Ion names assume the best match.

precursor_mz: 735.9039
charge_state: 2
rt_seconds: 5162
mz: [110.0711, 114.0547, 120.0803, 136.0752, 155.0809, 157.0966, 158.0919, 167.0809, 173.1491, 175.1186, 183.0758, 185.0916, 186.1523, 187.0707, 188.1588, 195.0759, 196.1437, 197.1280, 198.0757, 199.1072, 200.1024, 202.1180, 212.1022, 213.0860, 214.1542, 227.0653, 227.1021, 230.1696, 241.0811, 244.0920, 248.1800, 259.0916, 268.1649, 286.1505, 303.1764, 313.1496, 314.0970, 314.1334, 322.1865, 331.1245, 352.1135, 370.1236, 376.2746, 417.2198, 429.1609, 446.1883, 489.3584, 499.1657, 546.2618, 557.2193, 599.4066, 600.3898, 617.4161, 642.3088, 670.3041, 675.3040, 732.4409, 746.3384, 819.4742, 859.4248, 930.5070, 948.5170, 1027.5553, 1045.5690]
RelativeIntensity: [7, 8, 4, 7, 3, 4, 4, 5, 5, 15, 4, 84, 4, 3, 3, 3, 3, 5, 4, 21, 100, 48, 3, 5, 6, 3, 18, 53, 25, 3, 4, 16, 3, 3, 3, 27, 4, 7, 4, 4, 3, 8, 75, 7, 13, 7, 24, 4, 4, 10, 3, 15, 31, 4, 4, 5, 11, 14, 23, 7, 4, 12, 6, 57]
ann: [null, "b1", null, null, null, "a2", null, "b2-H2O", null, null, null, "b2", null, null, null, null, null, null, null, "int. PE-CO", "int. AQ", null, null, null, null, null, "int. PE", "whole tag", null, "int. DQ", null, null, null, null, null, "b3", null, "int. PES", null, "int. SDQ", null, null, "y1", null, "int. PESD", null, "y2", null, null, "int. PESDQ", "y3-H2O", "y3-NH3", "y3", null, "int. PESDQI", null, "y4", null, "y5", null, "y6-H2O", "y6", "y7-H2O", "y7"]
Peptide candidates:
- [Acetyl]-AAQIPESDQIK[TMT6plex] (confidence 99%)
PTMs: acetylation on the N-terminus and a TMT 6/10/11-plex tag on K11 | Theoretical neutral mass: 1469.7929 Da | Error: +0.3 ppm | Share of listed intensity explained: 70% | Bond coverage: 10 of 10 | Source protein: Mitochondrial import inner membrane translocase subunit Tim9 (TIMM9, Q9Y5J7) | Protein positions: 2-12 | Species: Homo sapiens | Observed mass: 1469.793 Da | Order not shown by the fragments: none

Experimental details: Species sampled: Homo sapiens. Sample conditions: strain: HuCCT1; material: biliary tract cancer cells; extract: whole proteome. The digestion used trypsin. Acquired on Q Exactive.